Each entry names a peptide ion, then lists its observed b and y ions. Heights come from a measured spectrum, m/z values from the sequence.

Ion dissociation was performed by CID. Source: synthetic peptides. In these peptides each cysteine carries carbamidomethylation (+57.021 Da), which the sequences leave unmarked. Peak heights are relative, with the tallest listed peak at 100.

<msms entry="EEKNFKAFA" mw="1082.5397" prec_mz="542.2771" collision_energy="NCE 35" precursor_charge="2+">
<mz>237.12 251.12 259.09 308.16 349.19 387.19 388.70 413.23 436.26 477.76 497.75 501.23 583.32 648.30 697.37 776.39 825.46 847.43 954.50 994.50</mz>
<intensity>32.64 1.38 6.99 9.50 0.57 2.03 0.61 49.07 18.20 44.92 100.00 5.57 12.27 8.07 31.42 16.87 11.71 13.53 8.71 0.90</intensity>
<ann>"y2" "b4^2+" "b2" "y3" "y6^2+" "b3" "b6^2+" "y7^2+" "y4" "y8^2+" "b8^2+" "b4" "y5" "b5" "y6" "b6" "y7" "b7" "y8" "b8"</ann>
</msms>

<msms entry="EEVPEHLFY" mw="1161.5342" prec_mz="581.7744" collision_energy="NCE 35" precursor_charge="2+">
<mz>182.08 259.09 329.15 354.67 358.16 403.20 417.70 442.23 452.73 455.21 491.24 517.25 708.34 721.32 805.39 834.40 904.46 981.47</mz>
<intensity>17.59 9.75 8.29 0.14 8.94 56.40 0.36 1.61 7.02 0.31 12.73 0.34 1.90 0.99 100.00 3.25 8.34 14.50</intensity>
<ann>"y1" "b2" "y2" "y5^2+" "b3" "y6^2+" "b7^2+" "y3" "y7^2+" "b4" "b8^2+" "y8^2+" "y5" "b6" "y6" "b7" "y7" "b8"</ann>
</msms>

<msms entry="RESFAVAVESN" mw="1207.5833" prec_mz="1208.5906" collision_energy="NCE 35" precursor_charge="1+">
<mz>373.18 520.25 591.29 690.36 761.39 860.46 989.51 1052.49 1076.54</mz>
<intensity>0.80 2.08 2.19 5.34 6.05 7.48 100.00 0.50 32.37</intensity>
<ann>"b3" "b4" "b5" "b6" "b7" "b8" "b9" "y10" "b10"</ann>
</msms>

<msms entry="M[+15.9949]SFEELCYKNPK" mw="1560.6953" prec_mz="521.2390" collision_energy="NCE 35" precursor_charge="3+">
<mz>147.11 179.61 235.07 243.66 244.17 325.19 358.21 382.14 405.20 486.30 511.19 526.27 590.79 602.75 640.23 649.37 659.78 664.32 707.84 708.30 753.31 809.40 913.34 922.48 1051.52 1076.41 1180.57 1204.50 1318.54</mz>
<intensity>0.25 0.31 15.78 2.87 10.14 3.81 13.82 12.14 20.67 9.98 12.30 34.35 88.38 1.62 7.69 16.93 2.49 100.00 83.89 83.89 2.82 8.61 1.99 1.70 0.46 0.46 0.10 0.16 0.12</intensity>
<ann>"y1" "y3^2+" "b2" "y4^2+" "y2" "y5^2+" "y3" "b3" "y6^2+" "y4" "b4" "y8^2+" "y9^2+" "b9^2+" "b5" "y5" "b10^2+" "y10^2+" "y11^2+" "b11^2+" "b6" "y6" "b7" "y7" "y8" "b8" "y9" "b9" "b10"</ann>
</msms>